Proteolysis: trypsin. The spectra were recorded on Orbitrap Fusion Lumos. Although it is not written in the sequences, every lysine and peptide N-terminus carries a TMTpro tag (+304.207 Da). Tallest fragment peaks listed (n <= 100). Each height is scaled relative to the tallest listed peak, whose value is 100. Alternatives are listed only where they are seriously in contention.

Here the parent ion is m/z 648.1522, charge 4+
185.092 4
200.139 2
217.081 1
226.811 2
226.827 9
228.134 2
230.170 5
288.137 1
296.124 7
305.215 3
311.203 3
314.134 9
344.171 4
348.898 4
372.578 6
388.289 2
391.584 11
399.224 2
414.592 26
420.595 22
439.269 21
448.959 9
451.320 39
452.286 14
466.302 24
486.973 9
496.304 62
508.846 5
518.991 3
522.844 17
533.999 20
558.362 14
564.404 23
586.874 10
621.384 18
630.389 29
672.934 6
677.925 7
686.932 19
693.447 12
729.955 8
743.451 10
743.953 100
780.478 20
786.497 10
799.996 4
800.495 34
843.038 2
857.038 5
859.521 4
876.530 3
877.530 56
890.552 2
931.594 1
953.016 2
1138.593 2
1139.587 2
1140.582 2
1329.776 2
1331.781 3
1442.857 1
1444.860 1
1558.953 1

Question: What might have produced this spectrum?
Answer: KGHIAGSINLLPSEIK (99%)

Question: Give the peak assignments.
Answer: [(185.092, "internal PS"), (200.139, "internal IN-CO"), (217.081, "internal SE"), (228.134, "internal IN"), (296.124, "internal PSE-H2O"), (305.215, "whole tag"), (311.203, "b3+++"), (314.134, "internal PSE"), (348.898, "b4+++"), (372.578, "b5+++"), (391.584, "b6+++"), (420.595, "b7+++"), (439.269, "y5++"), (451.320, "y1"), (466.302, "b3++"), (496.304, "b9+++"), (522.844, "b4++"), (533.999, "b10+++"), (558.362, "b5++"), (564.404, "y2"), (586.874, "b6++"), (621.384, "b7-H2O++"), (630.389, "b7++"), (677.925, "b8-H2O++"), (686.932, "b8++"), (693.447, "y3"), (743.953, "b9++"), (780.478, "y4"), (800.495, "b10++"), (857.038, "b11++"), (859.521, "y5-H2O"), (877.530, "y5"), (931.594, "b3")]

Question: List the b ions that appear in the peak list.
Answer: b3, b4, b5, b6, b7, b8, b9, b10 and b11.

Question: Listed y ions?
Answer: y1, y2, y3, y4 and y5.